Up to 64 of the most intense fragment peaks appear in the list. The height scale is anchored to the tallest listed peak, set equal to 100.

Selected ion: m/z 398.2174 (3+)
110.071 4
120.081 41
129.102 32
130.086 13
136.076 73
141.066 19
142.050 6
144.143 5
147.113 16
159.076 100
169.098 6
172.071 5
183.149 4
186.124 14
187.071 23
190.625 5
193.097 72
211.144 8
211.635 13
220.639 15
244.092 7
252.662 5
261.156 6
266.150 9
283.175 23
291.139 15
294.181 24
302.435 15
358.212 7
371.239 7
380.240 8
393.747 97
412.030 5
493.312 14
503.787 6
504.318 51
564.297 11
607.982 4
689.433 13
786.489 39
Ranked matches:
1. DAGYPK(cam)PIFK - 0.90
Modifications: carbamidomethylation on K6 | Precursor error: +1.3 ppm | Cleavages seen: 7 of 9 | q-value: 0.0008 | Protein match: Proteoglycan 4 (PRG4, Q92954) | Organism: Homo sapiens | Observed mass: 1191.630 Da | Stretches of unproven order: D1-A2, P7-I8
Fragment ions: a2 159.076, y6++ 393.747, Imm-Y 136.076, y4 504.318, Imm-F 120.081, y6 786.489, y1-H2O 129.102, y2 294.181, int(PK(cam)) 283.175, b2 187.071, y1 147.113, int(PK(cam)PI) 493.312, y5 689.433, y1-NH3 130.086, int(PI) 211.144, int(PIF) 358.212, b3 244.092, y8++ 503.787, y4++ 252.662, int(PI-CO) 183.149

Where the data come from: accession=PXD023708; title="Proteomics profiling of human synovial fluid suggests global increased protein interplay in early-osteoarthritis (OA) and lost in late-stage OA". The sample was prepared from Homo sapiens. Recorded for this sample: material: synovial fluid; clinical group: knee osteoarthritis. Digestion was done with trypsin. Data were collected with HCD fragmentation on Q Exactive HF-X.